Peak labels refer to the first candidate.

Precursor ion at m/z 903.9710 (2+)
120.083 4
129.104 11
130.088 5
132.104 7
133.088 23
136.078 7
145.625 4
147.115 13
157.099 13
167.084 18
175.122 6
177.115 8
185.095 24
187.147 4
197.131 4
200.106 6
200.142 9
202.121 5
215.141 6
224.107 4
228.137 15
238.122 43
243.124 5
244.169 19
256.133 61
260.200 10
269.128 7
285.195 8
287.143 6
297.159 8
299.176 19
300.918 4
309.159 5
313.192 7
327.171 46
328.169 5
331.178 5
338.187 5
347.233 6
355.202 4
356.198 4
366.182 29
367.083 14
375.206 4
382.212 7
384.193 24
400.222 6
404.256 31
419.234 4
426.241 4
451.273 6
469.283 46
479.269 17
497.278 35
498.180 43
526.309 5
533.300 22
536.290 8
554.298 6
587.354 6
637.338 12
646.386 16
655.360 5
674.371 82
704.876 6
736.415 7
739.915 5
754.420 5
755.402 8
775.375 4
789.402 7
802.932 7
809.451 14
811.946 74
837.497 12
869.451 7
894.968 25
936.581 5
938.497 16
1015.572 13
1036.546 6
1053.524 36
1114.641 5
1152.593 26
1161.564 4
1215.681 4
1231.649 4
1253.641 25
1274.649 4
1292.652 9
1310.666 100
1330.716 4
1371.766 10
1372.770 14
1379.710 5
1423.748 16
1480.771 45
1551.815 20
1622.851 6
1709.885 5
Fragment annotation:
147.115,y1 +K
260.200,y2 +L
347.233,y3 +S
404.256,y4 +G
533.300,y5 +E
646.386,y6 +L
809.451,y7 +Y
938.497,y8 +E
1053.524,y9 +D
1152.593,y10 +V
1253.641,y11 +T
1310.666,y12 +G
1423.748,y13 +L
1480.771,y14 +G
1551.815,y15 +A
1622.851,y16 +A
1709.885,y17 +S
185.095,b2 +PS
256.133,b3 +A
327.171,b4 +A
384.193,b5 +G
497.278,b6 +L
554.298,b7 +G
754.420,b9 +TV
869.451,b10 +D
1161.564,b12 +EY
1274.649,b13 +L
129.104,y1-H2O
130.088,y1-NH3
1292.652,y12-H2O
167.084,b2-H2O
238.122,b3-H2O
309.159,b4-H2O
366.182,b5-H2O
479.269,b6-H2O
536.290,b7-H2O
637.338,b8-H2O
736.415,b9-H2O
157.099,a2
228.137,a3
299.176,a4
356.198,a5
469.283,a6
526.309,a7
894.968,precursor-H2O²⁺
200.106,internal AAG
313.192,internal AAGL
136.078,imm Y
Sequence: PSAAGLGTVDEYLEGSLK
Reliability: 99%
Calculated mass: 1805.9047 Da
Mass error: +12.6 ppm
Share of listed intensity explained: 64%
Cleavages seen: 17 of 17
Protein: Phosphoglucosamine mutase (glmM, A0A2R7ZWE5)
Species: Carnobacterium divergens
Measured neutral mass: 1805.927 Da

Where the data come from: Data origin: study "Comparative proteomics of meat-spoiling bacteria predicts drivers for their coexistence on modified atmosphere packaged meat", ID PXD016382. Recorded for this sample: material: bacterial cells; medium: meat simulation medium; time: exponential growth phase. The sample was digested using trypsin. Instrument = Q Exactive HF-X; fragmentation = HCD.